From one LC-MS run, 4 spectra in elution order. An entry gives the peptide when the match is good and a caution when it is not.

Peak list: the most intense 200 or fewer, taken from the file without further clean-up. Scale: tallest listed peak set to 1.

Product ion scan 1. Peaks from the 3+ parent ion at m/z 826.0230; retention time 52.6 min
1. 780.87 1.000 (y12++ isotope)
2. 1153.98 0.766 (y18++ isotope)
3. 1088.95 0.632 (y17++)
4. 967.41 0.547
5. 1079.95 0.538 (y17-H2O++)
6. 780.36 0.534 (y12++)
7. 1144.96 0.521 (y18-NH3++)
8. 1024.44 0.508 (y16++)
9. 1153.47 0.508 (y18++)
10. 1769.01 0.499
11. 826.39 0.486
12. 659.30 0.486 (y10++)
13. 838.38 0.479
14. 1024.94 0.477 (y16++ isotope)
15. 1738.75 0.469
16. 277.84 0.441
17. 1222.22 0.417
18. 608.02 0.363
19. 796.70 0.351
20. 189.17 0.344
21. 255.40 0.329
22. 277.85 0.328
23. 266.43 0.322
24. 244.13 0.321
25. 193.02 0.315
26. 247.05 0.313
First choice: AVEEDEEDLEENEEDEQIRR
Confidence: 90%

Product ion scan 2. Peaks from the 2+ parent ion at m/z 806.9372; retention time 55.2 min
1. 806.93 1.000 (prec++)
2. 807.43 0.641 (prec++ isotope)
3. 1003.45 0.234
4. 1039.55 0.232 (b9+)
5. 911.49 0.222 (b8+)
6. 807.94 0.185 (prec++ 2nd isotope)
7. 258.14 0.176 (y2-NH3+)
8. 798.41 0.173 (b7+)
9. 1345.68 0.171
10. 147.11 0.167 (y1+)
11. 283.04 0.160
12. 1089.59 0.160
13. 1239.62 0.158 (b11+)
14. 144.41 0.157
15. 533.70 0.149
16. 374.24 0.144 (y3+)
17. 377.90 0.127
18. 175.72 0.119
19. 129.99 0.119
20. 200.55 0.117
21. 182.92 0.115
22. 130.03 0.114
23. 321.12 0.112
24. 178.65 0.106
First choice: EREAIQAIQAEVQK
Confidence: 90%

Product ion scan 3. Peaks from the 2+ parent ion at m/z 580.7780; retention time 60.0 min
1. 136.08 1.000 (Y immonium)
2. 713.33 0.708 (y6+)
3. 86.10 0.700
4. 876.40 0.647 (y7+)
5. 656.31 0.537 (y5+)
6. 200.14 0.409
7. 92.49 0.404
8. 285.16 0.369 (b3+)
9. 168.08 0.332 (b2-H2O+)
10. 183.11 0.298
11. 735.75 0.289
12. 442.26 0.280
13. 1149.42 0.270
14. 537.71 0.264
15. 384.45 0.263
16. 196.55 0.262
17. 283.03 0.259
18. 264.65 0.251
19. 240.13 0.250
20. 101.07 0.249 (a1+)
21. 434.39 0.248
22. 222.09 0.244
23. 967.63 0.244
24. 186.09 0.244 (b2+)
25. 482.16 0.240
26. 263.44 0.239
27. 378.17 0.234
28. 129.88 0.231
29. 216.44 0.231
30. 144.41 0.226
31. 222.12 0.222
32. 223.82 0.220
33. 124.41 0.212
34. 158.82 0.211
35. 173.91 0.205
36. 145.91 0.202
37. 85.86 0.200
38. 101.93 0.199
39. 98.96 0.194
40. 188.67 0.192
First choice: QGVYGGYFNR
Confidence: 90%

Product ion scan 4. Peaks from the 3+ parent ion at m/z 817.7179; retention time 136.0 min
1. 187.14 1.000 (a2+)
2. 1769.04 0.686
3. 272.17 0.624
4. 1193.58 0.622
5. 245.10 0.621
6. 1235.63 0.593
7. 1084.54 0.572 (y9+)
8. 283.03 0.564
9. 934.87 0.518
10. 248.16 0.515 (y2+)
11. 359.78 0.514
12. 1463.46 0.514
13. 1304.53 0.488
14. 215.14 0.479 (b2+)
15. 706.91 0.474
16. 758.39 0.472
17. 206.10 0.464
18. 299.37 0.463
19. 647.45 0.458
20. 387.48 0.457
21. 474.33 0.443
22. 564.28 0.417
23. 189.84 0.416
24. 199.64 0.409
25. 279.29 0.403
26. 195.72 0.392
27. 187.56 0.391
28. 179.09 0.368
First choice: TLQGSVSPM[Oxidation]TDSFYNTVMEVTK
Confidence: 55%

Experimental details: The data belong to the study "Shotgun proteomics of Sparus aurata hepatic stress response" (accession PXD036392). The specimen is from Sparus aurata. The sample: material: liver; trial: overcrowding; time: 54 days. Proteins were cut into peptides with trypsin. The data come from Q Exactive.